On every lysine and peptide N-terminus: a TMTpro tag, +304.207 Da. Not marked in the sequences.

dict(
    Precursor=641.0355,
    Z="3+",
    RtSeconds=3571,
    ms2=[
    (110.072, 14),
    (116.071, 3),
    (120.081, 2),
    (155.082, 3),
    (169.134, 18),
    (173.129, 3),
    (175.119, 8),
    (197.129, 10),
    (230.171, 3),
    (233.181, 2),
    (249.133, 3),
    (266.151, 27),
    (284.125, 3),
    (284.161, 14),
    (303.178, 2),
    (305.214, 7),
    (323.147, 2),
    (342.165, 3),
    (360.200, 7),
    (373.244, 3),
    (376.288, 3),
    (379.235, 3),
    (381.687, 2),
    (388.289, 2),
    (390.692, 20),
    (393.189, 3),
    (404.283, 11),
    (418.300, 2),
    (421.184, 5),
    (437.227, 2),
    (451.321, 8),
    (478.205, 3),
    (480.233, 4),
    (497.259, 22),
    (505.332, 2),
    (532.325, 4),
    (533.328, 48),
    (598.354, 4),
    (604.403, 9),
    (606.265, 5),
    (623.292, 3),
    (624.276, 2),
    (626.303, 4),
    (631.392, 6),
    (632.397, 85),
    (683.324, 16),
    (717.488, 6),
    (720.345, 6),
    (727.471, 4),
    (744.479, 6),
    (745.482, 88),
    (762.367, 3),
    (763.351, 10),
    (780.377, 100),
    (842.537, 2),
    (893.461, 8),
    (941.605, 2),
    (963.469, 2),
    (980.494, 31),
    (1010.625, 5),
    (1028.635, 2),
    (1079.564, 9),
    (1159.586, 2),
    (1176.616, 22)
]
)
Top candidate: VEVLPVSLPGEHGQR
ID confidence: 99%
Calculated mass: 1920.0754 Da; Precursor error: +4.8 ppm; Bonds covered: 14 of 14; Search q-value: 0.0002; Precursor neutral mass: 1920.085 Da
Fragment annotation:
  780.377 y(7)
  745.482 b(4)
  632.397 b(3)
  533.328 b(2)
  980.494 y(9)
  266.151 internal-PVS-H2O
  1176.616 y(11)
  497.259 y(4)
  390.692 y(7)++
  169.134 internal-PV-CO
  683.324 y(6)
  110.072 imm H
  284.161 internal-PVS
  404.283 b(1)
  197.129 internal-PV
  763.351 y(7)-NH3
  604.403 a(3)
  1079.564 y(10)
  175.119 y(1)
  893.461 y(8)
  360.200 y(3)
  305.214 cleaved tag
  717.488 a(4)
  606.265 internal-PGEHGQ
  421.184 internal-PGEH
  1010.625 b(7)-H2O
  626.303 y(5)
  727.471 b(4)-H2O
  480.233 y(4)-NH3
  342.165 y(6)++
  478.205 internal-PGEHG
  284.125 internal-PGE
  249.133 y(4)++
  376.288 a(1)
  762.367 y(7)-H2O
  155.082 internal-PG
  505.332 a(2)
  941.605 b(6)
  963.469 y(9)-NH3
  1028.635 b(7)
  381.687 y(7)-H2O++
  303.178 y(2)
  323.147 internal-HGQ
  1159.586 y(11)-NH3
  842.537 b(5)

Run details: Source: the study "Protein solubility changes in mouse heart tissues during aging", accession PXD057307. The sample originates from Mus musculus. Conditions of this sample: material: heart tissue; fraction: 40. Digestion of the proteins employed trypsin. MS/MS on Q Exactive HF, fragmentation by HCD.